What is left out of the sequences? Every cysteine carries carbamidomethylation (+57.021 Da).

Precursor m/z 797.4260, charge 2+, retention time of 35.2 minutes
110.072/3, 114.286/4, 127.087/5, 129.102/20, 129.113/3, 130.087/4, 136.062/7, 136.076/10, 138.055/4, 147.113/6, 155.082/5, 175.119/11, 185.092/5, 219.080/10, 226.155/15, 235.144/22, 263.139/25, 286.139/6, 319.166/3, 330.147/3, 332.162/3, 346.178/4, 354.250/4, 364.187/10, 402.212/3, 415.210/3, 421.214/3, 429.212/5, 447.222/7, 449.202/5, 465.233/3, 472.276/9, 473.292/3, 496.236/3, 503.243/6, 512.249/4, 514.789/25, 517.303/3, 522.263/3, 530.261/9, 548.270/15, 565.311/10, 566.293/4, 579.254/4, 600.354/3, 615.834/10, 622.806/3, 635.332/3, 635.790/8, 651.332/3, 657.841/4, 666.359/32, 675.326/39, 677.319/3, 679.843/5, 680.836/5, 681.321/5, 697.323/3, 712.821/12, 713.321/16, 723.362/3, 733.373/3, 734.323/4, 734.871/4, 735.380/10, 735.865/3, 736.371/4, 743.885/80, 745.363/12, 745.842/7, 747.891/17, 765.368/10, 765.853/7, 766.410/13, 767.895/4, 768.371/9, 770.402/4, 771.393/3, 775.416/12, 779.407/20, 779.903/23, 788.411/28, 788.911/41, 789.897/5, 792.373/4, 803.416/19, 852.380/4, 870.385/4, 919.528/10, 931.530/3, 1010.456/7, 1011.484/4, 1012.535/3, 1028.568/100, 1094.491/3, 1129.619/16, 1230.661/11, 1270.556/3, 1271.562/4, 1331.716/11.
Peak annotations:
129.11,immonium R
136.08,immonium Y
175.12,y1
226.16,internal PK
235.14,a2
263.14,b2
346.18,b3-H2O
354.25,internal PKK
364.19,b3
402.21,y7++
447.22,b4-H2O
465.23,b4
514.79,y9++
548.27,b5-H2O
565.31,y10++
615.83,y11++
657.84,y12-NH3++
666.36,y12++
675.33,y6
747.89,y13++
788.41,p-H2O++
788.91,p-NH3++
803.42,y7
919.53,b8
1028.57,y9
1129.62,y10
1230.66,y11
1331.72,y12
Top hit: VYTTTPKKPNSAMR (confidence 99%)
PTMs: none
Formula: C69H116N20O21S
Share of listed intensity explained: 50%
Bond coverage: 8 of 13
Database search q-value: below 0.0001
Neutral mass: 1592.837 Da

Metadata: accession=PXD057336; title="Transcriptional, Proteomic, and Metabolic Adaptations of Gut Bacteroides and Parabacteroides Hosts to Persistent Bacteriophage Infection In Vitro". The protein sample was treated with trypsin for digestion. Note that the data were acquired on Orbitrap Exploris 480 with HCD fragmentation.